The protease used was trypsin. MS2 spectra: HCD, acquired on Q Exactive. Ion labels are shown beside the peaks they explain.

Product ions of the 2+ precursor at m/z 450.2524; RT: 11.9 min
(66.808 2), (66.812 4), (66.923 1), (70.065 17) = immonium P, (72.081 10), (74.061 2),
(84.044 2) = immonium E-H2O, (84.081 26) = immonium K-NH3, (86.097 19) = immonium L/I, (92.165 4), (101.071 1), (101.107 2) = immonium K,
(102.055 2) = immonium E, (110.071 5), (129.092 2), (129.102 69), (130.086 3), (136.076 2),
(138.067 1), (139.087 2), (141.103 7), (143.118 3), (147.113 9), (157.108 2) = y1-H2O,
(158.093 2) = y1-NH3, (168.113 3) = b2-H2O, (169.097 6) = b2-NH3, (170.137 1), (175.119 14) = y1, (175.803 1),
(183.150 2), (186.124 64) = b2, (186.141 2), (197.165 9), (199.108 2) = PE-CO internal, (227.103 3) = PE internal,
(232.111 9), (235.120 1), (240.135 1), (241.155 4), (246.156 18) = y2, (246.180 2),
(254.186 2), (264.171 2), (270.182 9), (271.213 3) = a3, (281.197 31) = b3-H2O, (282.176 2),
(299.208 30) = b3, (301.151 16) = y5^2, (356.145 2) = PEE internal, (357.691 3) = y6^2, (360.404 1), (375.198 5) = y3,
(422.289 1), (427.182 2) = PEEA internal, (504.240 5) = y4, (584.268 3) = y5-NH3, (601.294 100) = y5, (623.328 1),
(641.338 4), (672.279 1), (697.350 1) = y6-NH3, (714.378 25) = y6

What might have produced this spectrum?
#1 GKLPEEAR (secure)

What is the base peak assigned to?
Ion: y5. m/z: 601.294. Corresponds to the last 5 residues (PEEAR), charge 1+.